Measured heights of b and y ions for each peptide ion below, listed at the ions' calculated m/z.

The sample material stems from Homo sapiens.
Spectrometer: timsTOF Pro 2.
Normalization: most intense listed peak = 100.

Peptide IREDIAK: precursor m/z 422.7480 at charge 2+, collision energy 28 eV
218.150 = 17 "y2"
270.192 = 11 "b2"
331.234 = 10 "y3"
399.235 = 26 "b3"
514.262 = 100 "b4"
575.304 = 16 "y5"
627.346 = 89 "b5"
698.383 = 33 "b6"
731.405 = 15 "y6"

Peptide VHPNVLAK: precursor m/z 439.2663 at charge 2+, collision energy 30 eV
237.135 = 31 "b2"
331.234 = 5 "y3"
334.187 = 18 "b3"
430.302 = 11 "y4"
448.230 = 20 "b4"
544.345 = 16 "y5"
547.299 = 29 "b5"
641.398 = 100 "y6"
660.383 = 10 "b6"

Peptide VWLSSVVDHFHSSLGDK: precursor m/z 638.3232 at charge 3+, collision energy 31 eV
286.155 = 33 "b2"
399.239 = 30 "b3"
445.722 = 65 "y8++"
670.833 = 39 "y12++"
743.368 = 16 "y7"
757.865 = 100 "y14++"
814.407 = 48 "y15++"
907.447 = 46 "y16++"
1027.496 = 14 "y9"

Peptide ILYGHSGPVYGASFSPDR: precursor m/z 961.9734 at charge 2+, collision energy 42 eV
227.175 = 77 "b2"
387.199 = 100 "y3"
584.319 = 88 "b5"
671.351 = 100 "b6"
708.331 = 32 "y6"
728.373 = 85 "b7"
924.494 = 70 "b9"

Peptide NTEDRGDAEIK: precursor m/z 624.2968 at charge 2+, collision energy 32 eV
260.197 = 62 "y2"
345.140 = 40 "b3"
460.277 = 43 "y4"
616.269 = 42 "b5"
788.317 = 72 "b7"
859.354 = 38 "b8"
988.397 = 100 "b9"
1032.496 = 17 "y9"
1101.481 = 90 "b10"

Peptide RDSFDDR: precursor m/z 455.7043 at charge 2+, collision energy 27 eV
272.135 = 43 "b2"
290.146 = 75 "y2"
359.167 = 12 "b3"
405.173 = 16 "y3"
506.236 = 18 "b4"
552.241 = 13 "y4"
621.263 = 100 "b5"
639.273 = 30 "y5"
736.290 = 32 "b6"
754.300 = 54 "y6"

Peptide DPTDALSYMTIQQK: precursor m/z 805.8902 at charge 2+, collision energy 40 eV
314.135 = 17 "b3"
403.230 = 41 "y3"
429.162 = 42 "b4"
500.199 = 100 "b5"
516.314 = 35 "y4"
613.283 = 52 "b6"
617.362 = 46 "y5"
700.315 = 17 "b7"
748.402 = 34 "y6"
863.378 = 7 "b8"
911.466 = 7 "y7"
998.498 = 15 "y8"
1111.582 = 16 "y9"
1182.619 = 9 "y10"

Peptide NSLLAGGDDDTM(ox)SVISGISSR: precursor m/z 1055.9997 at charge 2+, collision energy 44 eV
262.151 = 39 "y2"
315.166 = 96 "b3"
349.183 = 100 "y3"
428.250 = 82 "b4"
499.287 = 57 "b5"
556.309 = 91 "b6"
606.321 = 39 "y6"
719.405 = 36 "y7"
818.473 = 82 "y8"
958.411 = 18 "b10"

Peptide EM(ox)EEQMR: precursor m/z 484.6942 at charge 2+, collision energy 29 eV
277.085 = 45 "b2"
306.159 = 34 "y2"
406.128 = 15 "b3"
434.218 = 71 "y3"
563.261 = 100 "y4"
663.229 = 8 "b5"
692.303 = 84 "y5"

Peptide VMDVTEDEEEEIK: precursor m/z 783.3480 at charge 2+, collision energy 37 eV
231.116 = 42 "b2"
260.197 = 9 "y2"
346.143 = 100 "b3"
389.239 = 38 "y3"
445.212 = 35 "b4"
518.282 = 72 "y4"
546.259 = 29 "b5"
647.325 = 26 "y5"
675.302 = 19 "b6"
776.367 = 11 "y6"
790.329 = 35 "b7"
891.394 = 46 "y7"
919.371 = 47 "b8"
1020.437 = 19 "y8"
1121.484 = 40 "y9"
1220.553 = 19 "y10"
1335.580 = 8 "y11"

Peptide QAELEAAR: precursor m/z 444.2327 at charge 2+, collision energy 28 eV
246.156 = 35 "y2"
317.193 = 55 "y3"
329.146 = 19 "b3"
446.236 = 100 "y4"
559.320 = 93 "y5"
688.362 = 55 "y6"
759.400 = 40 "y7"

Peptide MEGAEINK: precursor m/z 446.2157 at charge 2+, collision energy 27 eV
261.090 = 43 "b2"
261.156 = 41 "y2"
374.240 = 37 "y3"
389.149 = 24 "b4"
503.282 = 13 "y4"
518.192 = 10 "b5"
574.320 = 27 "y5"
631.276 = 11 "b6"
631.341 = 100 "y6"
745.319 = 46 "b7"
760.384 = 30 "y7"